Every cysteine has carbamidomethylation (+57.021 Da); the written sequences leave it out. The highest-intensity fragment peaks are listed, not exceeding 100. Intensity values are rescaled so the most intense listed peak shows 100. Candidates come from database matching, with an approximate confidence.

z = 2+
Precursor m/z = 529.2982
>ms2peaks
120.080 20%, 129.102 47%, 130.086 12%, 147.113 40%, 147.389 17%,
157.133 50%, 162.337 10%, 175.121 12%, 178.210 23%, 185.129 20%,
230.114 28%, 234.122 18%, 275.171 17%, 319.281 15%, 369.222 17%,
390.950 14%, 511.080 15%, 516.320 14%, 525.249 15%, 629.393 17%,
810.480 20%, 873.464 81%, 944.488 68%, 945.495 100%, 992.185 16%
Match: IADELLQQK
Estimated confidence: high
Theoretical neutral mass: 1056.5815 Da; Mass error: +0.3 ppm; Share of listed intensity explained: 52%; Bonds covered: 6 of 8; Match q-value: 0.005; Protein's organism: Trichoplusia ni; Precursor neutral mass: 1056.582 Da; Order not shown by the fragments: D3-E4, L6-Q7
Interpreted peaks: 129.102 = y1-H2O | 130.086 = y1-NH3 | 147.113 = y1 | 157.133 = a2 | 185.129 = b2 | 275.171 = y2 | 516.320 = y4 | 629.393 = y5 | 873.464 = y7 | 944.488 = y8

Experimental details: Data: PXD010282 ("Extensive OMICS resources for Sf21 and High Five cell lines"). Species listed for the study: Spodoptera frugiperda and Trichoplusia ni. The sample: strain: High Five; material: cells; extract: tryptic peptides, high pH reversed-phase prefractionated; method: MaxQuant Andromeda peak list, HCD FTMS. The protein sample was treated with trypsin for digestion. Processing: isotope clusters collapsed and converted to charge 1; other peaks left as measured.